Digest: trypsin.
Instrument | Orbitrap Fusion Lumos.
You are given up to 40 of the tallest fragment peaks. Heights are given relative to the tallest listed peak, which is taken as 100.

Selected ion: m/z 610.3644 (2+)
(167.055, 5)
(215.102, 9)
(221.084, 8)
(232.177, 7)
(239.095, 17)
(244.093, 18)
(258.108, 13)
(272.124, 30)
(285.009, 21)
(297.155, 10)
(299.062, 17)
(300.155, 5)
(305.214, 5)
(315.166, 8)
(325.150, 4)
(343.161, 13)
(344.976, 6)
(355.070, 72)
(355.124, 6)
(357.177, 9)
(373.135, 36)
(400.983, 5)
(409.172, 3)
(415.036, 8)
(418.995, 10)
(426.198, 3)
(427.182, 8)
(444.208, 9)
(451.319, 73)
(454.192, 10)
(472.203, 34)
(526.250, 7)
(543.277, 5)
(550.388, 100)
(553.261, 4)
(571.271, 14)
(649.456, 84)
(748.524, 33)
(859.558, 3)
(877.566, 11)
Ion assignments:
- 550.388: y2
- 649.456: y3
- 451.319: y1
- 373.135: int. DGAE
- 472.203: b5
- 748.524: y4
- 272.124: b3
- 244.093: int. DGA
- 571.271: b6
- 343.161: b4
- 258.108: int. GAE
- 877.566: y5
- 454.192: b5-H2O
- 357.177: int. GAEV
- 215.102: b2
- 444.208: a5
- 315.166: a4
- 305.214: tag ion
- 300.155: int. AEV
- 543.277: a6
- 325.150: b4-H2O
- 553.261: b6-H2O
- 859.558: y5-H2O
Plausible peptides:
1) VDGAEVVVK(+304.21) (confidence 0.99)
Elemental formula: C48[13C]7H95N11[15N]2O17; Monoisotopic mass: 1218.7144 Da; Bonds covered: 7 of 8; Neutral mass: 1218.714 Da